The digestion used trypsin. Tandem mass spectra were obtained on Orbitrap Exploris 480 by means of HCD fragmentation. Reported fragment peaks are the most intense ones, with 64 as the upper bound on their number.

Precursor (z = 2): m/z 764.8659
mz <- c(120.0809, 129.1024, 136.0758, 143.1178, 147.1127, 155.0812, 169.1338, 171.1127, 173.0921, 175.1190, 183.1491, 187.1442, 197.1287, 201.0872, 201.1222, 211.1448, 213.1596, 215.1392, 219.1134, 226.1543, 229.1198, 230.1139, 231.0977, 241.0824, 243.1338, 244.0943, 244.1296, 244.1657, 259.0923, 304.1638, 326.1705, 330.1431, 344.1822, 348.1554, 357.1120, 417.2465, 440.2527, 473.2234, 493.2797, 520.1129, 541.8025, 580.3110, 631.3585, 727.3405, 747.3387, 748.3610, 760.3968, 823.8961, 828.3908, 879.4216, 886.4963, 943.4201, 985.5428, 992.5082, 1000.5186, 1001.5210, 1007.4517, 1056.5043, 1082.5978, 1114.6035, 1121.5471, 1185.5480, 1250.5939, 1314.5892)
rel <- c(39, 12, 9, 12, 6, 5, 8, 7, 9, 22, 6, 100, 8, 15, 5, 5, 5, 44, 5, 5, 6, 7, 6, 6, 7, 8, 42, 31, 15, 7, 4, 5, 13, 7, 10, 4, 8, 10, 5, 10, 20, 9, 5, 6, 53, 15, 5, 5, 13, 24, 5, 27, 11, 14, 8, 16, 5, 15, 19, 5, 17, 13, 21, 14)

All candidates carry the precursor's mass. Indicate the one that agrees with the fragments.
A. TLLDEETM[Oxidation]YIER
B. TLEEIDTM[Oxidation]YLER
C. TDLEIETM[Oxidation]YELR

(B)
Series b and y, matched ions: 8 for A, 13 for B and 5 for C.

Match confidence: 99%
Peak identities: 136.0758 = Y immonium; 175.1190 = y1; 187.1442 = a2; 197.1287 = b2-H2O; 215.1392 = b2; 304.1638 = y2; 326.1705 = b3-H2O; 344.1822 = b3; 417.2465 = y3; 473.2234 = b4; 580.3110 = y4; 727.3405 = y5; 828.3908 = y6; 879.4216 = y7-CH4SO; 943.4201 = y7; 992.5082 = y8-CH4SO; 1056.5043 = y8; 1121.5471 = y9-CH4SO; 1185.5480 = y9; 1250.5939 = y10-CH4SO; 1314.5892 = y10